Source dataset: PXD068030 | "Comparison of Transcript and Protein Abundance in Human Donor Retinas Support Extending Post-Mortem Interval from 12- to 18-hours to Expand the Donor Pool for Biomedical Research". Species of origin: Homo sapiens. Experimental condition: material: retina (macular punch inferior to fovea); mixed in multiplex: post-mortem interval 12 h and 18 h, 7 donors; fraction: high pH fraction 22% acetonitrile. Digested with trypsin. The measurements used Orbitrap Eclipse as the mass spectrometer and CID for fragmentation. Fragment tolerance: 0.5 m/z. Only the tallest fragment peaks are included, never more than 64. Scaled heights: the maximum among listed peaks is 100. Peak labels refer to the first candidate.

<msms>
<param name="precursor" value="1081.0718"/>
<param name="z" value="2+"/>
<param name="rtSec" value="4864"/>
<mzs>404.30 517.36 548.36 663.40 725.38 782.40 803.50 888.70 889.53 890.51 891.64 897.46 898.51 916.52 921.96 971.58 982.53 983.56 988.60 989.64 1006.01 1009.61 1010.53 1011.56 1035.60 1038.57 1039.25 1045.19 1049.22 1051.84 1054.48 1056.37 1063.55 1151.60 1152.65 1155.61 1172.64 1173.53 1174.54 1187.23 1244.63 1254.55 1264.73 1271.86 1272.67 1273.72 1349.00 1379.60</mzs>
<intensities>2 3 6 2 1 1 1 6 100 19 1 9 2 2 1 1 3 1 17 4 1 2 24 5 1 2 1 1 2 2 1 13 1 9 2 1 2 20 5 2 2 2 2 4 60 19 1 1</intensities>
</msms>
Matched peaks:
ion	m/z
b1	404.30
b2	517.36
y2	548.36
y3	663.40
y5	889.53
y5 M+1	890.51
b6	897.46
b6 M+1	898.51
a7	982.53
y6	988.60
y6 M+1	989.64
b7	1010.53
b7 M+1	1011.56
y7	1151.60
y7 M+1	1152.65
b8	1173.53
b8 M+1	1174.54
b9	1272.67
b9 M+1	1273.72
Candidate sequences:
1) (tmtpro)-VLC(triox)GGDIYVPEDPK(tmtpro), probability 0.85
PTMs: a TMTpro tag on the N-terminus, trioxidation on C3 and a TMTpro tag on K14
Elemental formula: C83[13C]14H155N17[15N]4O31S
Intensity explained: 84%
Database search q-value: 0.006
From protein: 4-trimethylaminobutyraldehyde dehydrogenase (ALDH9A1, P49189)
Protein positions: 353-366